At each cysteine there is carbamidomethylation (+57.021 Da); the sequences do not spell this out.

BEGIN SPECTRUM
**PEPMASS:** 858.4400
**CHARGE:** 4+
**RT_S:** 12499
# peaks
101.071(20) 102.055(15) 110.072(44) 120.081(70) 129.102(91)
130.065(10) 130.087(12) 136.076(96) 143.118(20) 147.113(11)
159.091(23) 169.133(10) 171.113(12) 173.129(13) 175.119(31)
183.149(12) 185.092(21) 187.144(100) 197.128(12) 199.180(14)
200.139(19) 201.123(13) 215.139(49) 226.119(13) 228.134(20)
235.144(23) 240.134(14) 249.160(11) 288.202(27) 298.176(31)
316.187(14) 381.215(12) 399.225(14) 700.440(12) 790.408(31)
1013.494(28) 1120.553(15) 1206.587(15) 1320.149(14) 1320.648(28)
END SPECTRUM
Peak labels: 175.119 = y1, 288.202 = y2, 790.408 = y12 2+, 1013.494 = y16 2+, 1120.553 = y18 2+, 1206.587 = y20 2+, 1320.149 = y23 2+, 215.139 = b2, 316.187 = b3, 197.128 = b2-H2O, 298.176 = b3-H2O, 399.225 = b4-H2O, 187.144 = a2, 143.118 = internal-GL-CO, 171.113 = internal-GL, 228.134 = internal-GGL, 101.071 = imm. Q, 102.055 = imm. E, 110.072 = imm. H, 120.081 = imm. F, 136.076 = imm. Y, 1320.648 = y23 2+ iso1
Peptide call: TITTLYVGGLGDTITETDLRNHFYQFGEIR (confidence 0.90)
Modifications: none
Formula: C154H236N40O49
Mass error: +3.0 ppm
Share of listed intensity explained: 68%
Protein: Pre-mRNA-splicing factor RBM22 (RBM22, Q9NW64)
Species: Homo sapiens
Observed mass: 3429.731 Da
Residues the ladder does not order: T1-I2, T4-V7, G8-L10, G11-D12, T13-I14, T15-D18, L19-E28

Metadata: Sample from Homo sapiens. Cleavage enzyme: trypsin. Frag. method: HCD.